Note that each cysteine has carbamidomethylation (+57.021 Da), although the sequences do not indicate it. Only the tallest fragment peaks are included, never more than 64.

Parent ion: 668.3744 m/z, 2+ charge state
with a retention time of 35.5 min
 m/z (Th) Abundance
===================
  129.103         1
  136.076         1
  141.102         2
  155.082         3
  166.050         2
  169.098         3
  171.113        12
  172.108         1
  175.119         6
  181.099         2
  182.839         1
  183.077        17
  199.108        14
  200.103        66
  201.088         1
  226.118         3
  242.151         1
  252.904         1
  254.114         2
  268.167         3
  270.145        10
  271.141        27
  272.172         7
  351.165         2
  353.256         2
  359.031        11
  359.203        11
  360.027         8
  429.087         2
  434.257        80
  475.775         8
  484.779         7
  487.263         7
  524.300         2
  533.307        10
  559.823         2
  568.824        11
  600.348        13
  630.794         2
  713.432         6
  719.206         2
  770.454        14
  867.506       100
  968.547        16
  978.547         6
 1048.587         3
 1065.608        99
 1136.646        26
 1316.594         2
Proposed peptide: AQAPTPGLLQSPR - 0.99
Mods: none; Formula: C58H98N18O18; Error: +2.7 ppm; Backbone bonds with an ion: 11 of 12; Neutral mass: 1334.734 Da; Residues whose order the peaks leave open: A1-Q2
Fragment ions:
y1 +R 175.119
y2 +P 272.172
y3 +S 359.203
y4 +Q 487.263
y5 +L 600.348
y6 +L 713.432
y7 +G 770.454
y8 +P 867.506
y8++ 434.257
y9 +T 968.547
y9++ 484.779
y10 +P 1065.608
y10++ 533.307
y11 +A 1136.646
y11++ 568.824
b2 +AQ 200.103
b3 +A 271.141
y9-H2O++ 475.775
y10-NH3 1048.587
y10-H2O++ 524.300
y11-H2O++ 559.823
b2-NH3 183.077
b3-NH3 254.114
b4-NH3 351.165
a2 172.108
int AP-CO 141.102
int PG 155.082
int AP 169.098
int GL 171.113
int PT-H2O 181.099
int PT 199.108
int LQ 242.151
int PGL 268.167
int APT 270.145

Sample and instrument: The sample is from Homo sapiens. Note that fragmentation was by HCD.